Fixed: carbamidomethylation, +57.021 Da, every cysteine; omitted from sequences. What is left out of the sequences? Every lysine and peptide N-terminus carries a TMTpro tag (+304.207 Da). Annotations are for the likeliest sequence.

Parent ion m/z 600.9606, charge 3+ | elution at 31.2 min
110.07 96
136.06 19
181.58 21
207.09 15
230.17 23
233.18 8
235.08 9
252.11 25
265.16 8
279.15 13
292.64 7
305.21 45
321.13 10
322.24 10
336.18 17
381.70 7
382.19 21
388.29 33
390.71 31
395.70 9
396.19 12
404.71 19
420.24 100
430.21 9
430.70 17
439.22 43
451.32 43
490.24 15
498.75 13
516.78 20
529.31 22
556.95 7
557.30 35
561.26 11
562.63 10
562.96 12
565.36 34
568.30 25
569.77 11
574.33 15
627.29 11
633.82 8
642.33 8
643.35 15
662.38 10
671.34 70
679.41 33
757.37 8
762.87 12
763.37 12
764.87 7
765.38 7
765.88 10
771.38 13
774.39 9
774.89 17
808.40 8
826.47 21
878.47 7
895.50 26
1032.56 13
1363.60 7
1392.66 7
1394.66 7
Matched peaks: {"110.07": "imm. H", "252.11": "int HN", "279.15": "b2++", "305.21": "whole tag", "336.18": "b3++", "395.70": "b4-H2O++", "396.19": "b4-NH3++", "404.71": "b4++", "420.24": "b1", "439.22": "b5-H3PO4++", "451.32": "y1", "516.78": "y6-H3PO4++", "529.31": "a2", "557.30": "b2", "565.36": "y2", "568.30": "p-H3PO4+++", "569.77": "b7-H3PO4++", "642.33": "y8-H3PO4++", "643.35": "a3", "662.38": "y3-NH3", "671.34": "b3", "679.41": "y3", "808.40": "b4", "826.47": "y4", "895.50": "y5-H3PO4", "1032.56": "y6-H3PO4"}
Assignment: DHNHS[Phospho]FNNK - secure
Theoretical neutral mass: 1799.8601 Da; Explained intensity: 62%; Cleavages seen: 8 of 8; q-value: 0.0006; Organism: Plasmodium falciparum; Stretches of unproven order: none

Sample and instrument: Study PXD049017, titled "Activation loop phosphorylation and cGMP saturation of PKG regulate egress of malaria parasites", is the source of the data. The sample is from Plasmodium falciparum 3D7. Recorded for this sample: strain: 3D7; material: schizonts; treatment: compound 2 for 2 h then washout for 15 min; extract: phosphopeptides (SMOAC TiO2 and Fe-NTA), high pH reversed-phase fraction; tmt mix: PKG-GFP control, pkg T695A and pkg T695E lines (rapamycin treated), 3 biological x 2 technical replicates; fraction: 4. Protease used: trypsin. Instrument: Orbitrap Eclipse; fragmentation: HCD.